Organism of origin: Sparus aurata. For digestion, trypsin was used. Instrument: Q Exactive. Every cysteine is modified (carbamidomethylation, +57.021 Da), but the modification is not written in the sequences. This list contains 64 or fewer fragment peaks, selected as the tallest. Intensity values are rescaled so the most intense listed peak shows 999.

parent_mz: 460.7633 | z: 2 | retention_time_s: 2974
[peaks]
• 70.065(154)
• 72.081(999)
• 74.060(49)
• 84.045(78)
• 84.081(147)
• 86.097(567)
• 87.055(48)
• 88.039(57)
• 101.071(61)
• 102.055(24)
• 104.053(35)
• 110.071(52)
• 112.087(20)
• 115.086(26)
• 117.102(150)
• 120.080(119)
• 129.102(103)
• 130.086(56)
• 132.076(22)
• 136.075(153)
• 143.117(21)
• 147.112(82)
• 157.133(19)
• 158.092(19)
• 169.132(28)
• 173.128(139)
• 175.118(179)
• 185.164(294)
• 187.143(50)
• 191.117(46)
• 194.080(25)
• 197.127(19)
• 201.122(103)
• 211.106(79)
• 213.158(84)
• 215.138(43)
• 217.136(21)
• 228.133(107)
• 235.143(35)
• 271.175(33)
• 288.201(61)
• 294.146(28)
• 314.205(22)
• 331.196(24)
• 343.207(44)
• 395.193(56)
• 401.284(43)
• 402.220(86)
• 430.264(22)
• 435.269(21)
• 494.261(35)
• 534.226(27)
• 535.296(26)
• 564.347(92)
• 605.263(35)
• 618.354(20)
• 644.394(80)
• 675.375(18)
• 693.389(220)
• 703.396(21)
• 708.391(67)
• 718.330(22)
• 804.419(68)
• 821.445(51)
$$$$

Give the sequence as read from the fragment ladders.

The precursor sits at m/z 460.7633 with charge 2+, so the neutral mass is 919.512 Da.

From the C-terminus, the y series, with water plus one proton (19.018) as its origin:
y1 175.118: +156.100 = R
y2 288.201: +113.083 = L/I
y3 401.284: +113.083 = L/I
y4 564.347: +163.063 = Y
y5 693.389: +129.042 = E
y6 821.445: +128.056 = Q
Remaining mass between the last y ion and MH+: 99.07 = V

The spectrum is assigned to VQEYLIR, calculated mass 919.513 Da. The mass differences alone cannot distinguish L from I.

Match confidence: 99%
Identified fragments:
y1 175.118
y2 288.201
y3 401.284
y4 564.347
y5 693.389
y6 821.445
b2 228.133
y1-NH3 158.092
y2-NH3 271.175
y5-H2O 675.375
y6-NH3 804.419
y6-H2O++ 402.220
b2-NH3 211.106
imm. V 72.081
imm. E-H2O 84.045
imm. L/I 86.097
imm. Q 101.071
imm. E 102.055
imm. R-NH3 112.087
imm. Y 136.075